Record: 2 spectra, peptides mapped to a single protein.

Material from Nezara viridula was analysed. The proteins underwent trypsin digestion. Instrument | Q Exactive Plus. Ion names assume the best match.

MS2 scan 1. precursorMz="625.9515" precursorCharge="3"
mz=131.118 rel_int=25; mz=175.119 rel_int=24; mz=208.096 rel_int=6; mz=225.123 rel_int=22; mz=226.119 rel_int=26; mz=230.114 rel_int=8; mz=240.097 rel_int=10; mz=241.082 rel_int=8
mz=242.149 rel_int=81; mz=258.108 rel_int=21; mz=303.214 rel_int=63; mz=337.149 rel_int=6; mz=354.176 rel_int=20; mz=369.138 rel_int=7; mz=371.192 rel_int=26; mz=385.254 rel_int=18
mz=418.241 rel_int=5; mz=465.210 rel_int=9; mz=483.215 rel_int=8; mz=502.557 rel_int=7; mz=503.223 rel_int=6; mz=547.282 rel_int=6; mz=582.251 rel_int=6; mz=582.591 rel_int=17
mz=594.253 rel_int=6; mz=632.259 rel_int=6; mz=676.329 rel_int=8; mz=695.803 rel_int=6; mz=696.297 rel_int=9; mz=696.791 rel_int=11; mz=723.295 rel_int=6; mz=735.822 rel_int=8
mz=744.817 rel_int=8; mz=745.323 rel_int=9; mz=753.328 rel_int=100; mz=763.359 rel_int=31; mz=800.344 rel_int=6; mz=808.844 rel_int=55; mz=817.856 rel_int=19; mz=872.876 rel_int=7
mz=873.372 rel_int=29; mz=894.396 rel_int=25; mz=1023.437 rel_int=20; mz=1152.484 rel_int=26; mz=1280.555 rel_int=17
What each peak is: 175.119 y1 +R; 303.214 y2 +K; 418.241 y3 +D; 547.282 y4 +E; 676.329 y5 +E; 763.359 y6 +S; 894.396 y7 +M; 1023.437 y8 +E; 1152.484 y9 +E; 1280.555 y10 +Q; 753.328 y12++ +PQ; 502.557 y12+++; 817.856 y13++ +E; 242.149 b2 +IQ; 371.192 b3 +E; 503.223 y8-H2O++; 632.259 y10-NH3++; 695.803 y11-H2O++; 696.297 y11-NH3++; 744.817 y12-NH3++; 808.844 y13-H2O++; 872.876 y14-H2O++; 873.372 y14-NH3++; 225.123 b2-NH3; 226.119 PQ internal; 230.114 QE-CO internal; 240.097 QE-H2O internal; 258.108 QE internal; 354.176 PQQ internal; 745.323 y12-NH3++ isotope
Rank 1: IQEPQQEEMSEEDKR
Assignment confidence: 99%
Not ruled out: none found

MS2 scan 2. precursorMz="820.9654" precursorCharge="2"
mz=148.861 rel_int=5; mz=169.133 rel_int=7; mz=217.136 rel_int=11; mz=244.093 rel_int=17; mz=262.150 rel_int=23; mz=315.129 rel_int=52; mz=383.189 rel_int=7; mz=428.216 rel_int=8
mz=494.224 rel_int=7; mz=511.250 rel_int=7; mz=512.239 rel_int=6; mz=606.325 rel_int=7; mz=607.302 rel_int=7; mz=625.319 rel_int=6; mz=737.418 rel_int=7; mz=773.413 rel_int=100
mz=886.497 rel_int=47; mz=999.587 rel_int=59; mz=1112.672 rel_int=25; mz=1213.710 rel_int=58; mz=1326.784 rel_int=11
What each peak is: 262.150 y2 +SR; 773.413 y7; 886.497 y8 +L; 999.587 y9 +L; 1112.672 y10 +L; 1213.710 y11 +T; 1326.784 y12 +I; 244.093 b2 +QD; 315.129 b3 +A; 428.216 b4 +I; 511.250 b5-H2O; 512.239 b5-NH3; 625.319 b6-NH3; 737.418 b7-H2O
Rank 1: QDAITLLLPVLSDSR
Assignment confidence: 99%
Not ruled out: none found

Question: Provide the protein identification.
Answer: 26S proteasome non-ATPase regulatory subunit 2 (NEZAVI_LOCUS13276, A0A9P0MVE6).

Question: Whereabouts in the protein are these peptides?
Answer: IQEPQQEEMSEEDKR (4-18), QDAITLLLPVLSDSR (463-477).

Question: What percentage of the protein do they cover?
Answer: 30 of 880 residues covered (3%).